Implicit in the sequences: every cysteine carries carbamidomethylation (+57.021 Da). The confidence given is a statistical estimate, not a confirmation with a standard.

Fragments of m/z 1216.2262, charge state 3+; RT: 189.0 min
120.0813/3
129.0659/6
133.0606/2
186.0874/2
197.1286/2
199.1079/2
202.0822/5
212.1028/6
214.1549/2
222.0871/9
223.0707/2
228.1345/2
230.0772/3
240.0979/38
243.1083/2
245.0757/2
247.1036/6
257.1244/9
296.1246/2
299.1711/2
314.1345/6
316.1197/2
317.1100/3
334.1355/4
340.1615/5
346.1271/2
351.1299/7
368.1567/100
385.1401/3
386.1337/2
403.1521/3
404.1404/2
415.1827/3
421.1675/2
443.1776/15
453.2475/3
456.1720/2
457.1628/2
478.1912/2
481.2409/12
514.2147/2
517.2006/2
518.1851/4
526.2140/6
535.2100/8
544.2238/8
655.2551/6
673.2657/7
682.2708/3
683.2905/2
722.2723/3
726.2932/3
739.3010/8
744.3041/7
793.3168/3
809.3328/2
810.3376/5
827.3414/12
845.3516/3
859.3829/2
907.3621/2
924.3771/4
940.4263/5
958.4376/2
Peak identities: 133.06 is y1 | 247.10 is y2 | 334.14 is y3 | 421.17 is y4 | 478.19 is y5 | 535.21 is y6 | 739.30 is y8 | 810.34 is y9 | 924.38 is y10 | 240.10 is b2 | 368.16 is b3 | 481.24 is b4 | 230.08 is y2-NH3 | 317.11 is y3-NH3 | 404.14 is y4-NH3 | 517.20 is y6-H2O | 518.19 is y6-NH3 | 722.27 is y8-NH3 | 793.32 is y9-NH3 | 907.36 is y10-NH3 | 222.09 is b2-H2O | 223.07 is b2-NH3 | 351.13 is b3-NH3 | 212.10 is a2 | 340.16 is a3 | 453.25 is a4 | 129.07 is internal AG | 186.09 is internal AN | 199.11 is internal PT | 202.08 is internal SN | 228.13 is internal NL | 243.11 is internal NAG | 245.08 is internal DE | 257.12 is internal QQ | 296.12 is internal PTD-H2O | 299.17 is internal ANL | 314.13 is internal PTD | 346.13 is internal TDE | 443.18 is internal PTDE | 544.22 is internal PTDET | 673.27 is internal PTDETE | 120.08 is imm(F)
Plausible peptides:
- (-17.03)-QQQLPTDETEATISADEASANLAELLNAGFGGSSNN (high, 90%)
Mods: cyclisation to pyroglutamate on the N-terminus | Chemical formula: C151H236N42O63 | Calculated monoisotopic mass: 3645.6554 Da | Precursor error: +0.4 ppm | Intensity explained: 80% | From protein: DNA-directed RNA polymerase subunit beta' (rpoC, B4EYU8) | Location: 1374-1409 | Precursor neutral mass: 3645.657 Da | Residues the ladder does not order: Q1-Q2, P5-L26, G29-F30

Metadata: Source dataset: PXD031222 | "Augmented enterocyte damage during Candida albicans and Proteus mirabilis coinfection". Species listed for the study: Candida albicans and Proteus mirabilis HI4320. The sample: strain: HI4320; medium: KBM cell culture medium; treatment: none (unconditioned medium); time: 5 h. Peptides were produced with trypsin as the protease. Source instrument: Q Exactive HF.